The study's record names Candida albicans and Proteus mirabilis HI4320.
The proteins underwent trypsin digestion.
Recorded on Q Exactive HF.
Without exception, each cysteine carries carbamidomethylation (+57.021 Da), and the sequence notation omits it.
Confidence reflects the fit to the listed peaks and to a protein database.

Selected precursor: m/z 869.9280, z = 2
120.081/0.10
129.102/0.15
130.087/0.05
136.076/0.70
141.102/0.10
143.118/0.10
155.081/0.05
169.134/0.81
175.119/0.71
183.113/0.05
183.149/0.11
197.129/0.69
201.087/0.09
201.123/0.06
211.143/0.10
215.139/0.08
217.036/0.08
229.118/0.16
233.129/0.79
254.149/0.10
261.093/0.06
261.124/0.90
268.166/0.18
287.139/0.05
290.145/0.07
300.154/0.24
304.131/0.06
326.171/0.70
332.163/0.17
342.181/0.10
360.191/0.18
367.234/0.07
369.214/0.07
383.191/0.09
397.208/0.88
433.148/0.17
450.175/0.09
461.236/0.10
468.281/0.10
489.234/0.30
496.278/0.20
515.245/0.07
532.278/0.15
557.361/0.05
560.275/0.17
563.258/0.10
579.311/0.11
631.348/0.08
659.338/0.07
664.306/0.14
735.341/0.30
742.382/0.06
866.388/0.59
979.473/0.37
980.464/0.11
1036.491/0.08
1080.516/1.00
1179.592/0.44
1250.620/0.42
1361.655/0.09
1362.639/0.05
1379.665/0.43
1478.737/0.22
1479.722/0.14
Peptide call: YPVEAVTIMATICDR
How sure: very high
Other contenders: -
PTMs: only the fixed ones; Molecular formula: C75H123N19O24S2; Theoretical neutral mass: 1737.8430 Da; Precursor error: -0.9 ppm; Explained intensity: 85%; Bond coverage: 13 of 14; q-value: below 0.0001; Protein: Pyruvate kinase (pykF, B4EWN5); Residues: 320-334; Protein's organism: Proteus mirabilis; Order not shown by the fragments: Y1-P2
Ion assignments:
mz,ion
136.076,imm(Y)
169.134,internal PV-CO
175.119,y1
183.113,internal VT-H2O
197.129,internal PV
201.087,internal EA
201.123,internal VT
215.139,internal TI
229.118,internal VE
233.129,a2
261.124,b2
290.145,y2
300.154,internal VEA
304.131,internal MAT
326.171,internal PVE
342.181,b3-H2O
360.191,b3
397.208,internal PVEA
433.148,y3-NH3
450.175,y3
461.236,a4
489.234,b4
496.278,internal PVEAV
532.278,a5
560.275,b5
563.258,y4
631.348,a6
659.338,b6
664.306,y5
735.341,y6
742.382,b7-H2O
866.388,y7
979.473,y8
1080.516,y9
1179.592,y10
1250.620,y11
1361.655,y12-H2O
1362.639,y12-NH3
1379.665,y12
1478.737,y13